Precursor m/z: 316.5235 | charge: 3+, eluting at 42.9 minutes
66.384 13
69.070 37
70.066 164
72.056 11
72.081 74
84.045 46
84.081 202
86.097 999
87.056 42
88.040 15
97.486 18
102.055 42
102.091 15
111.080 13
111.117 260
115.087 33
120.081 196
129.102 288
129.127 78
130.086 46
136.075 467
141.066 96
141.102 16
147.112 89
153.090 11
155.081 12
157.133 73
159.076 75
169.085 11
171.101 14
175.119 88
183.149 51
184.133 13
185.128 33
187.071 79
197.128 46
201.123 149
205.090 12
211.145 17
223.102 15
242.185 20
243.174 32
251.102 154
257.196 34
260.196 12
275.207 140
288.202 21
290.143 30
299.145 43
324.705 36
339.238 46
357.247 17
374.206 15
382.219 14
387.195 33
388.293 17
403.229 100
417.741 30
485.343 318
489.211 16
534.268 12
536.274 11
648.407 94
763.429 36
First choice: LADYPIKK (almost certain, 99%)
Error: -0.1 ppm
Cleavages seen: 7 of 7
Taxon: Saccharomyces cerevisiae
Stretches of unproven order: none
Assigned peaks:
| m/z | ion |
|---|---|
| 147.112 | y1 |
| 275.207 | y2 |
| 388.293 | y3 |
| 485.343 | y4 |
| 243.174 | y4(2+) |
| 648.407 | y5 |
| 324.705 | y5(2+) |
| 763.429 | y6 |
| 382.219 | y6(2+) |
| 417.741 | y7(2+) |
| 185.128 | b2 |
| 129.102 | y1-H2O |
| 130.086 | y1-NH3 |
| 257.196 | y2-H2O |
| 157.133 | a2 |
| 159.076 | internal AD-CO |
| 183.149 | internal PI-CO |
| 187.071 | internal AD |
| 211.145 | internal PI |
| 242.185 | internal IK |
| 339.238 | internal PIK |
| 374.206 | internal YPI |
| 70.066 | imm P |
| 84.081 | imm K-NH3 |
| 86.097 | imm L/I |
| 88.040 | imm D |
| 136.075 | imm Y |

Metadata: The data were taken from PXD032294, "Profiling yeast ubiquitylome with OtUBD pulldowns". Source species: Saccharomyces cerevisiae. Conditions of this sample: material: whole cell lysate, affinity pulldown eluate; medium: YPD; time: mid-exponential phase. Digestion of the proteins employed trypsin. The peptides were measured on Q Exactive.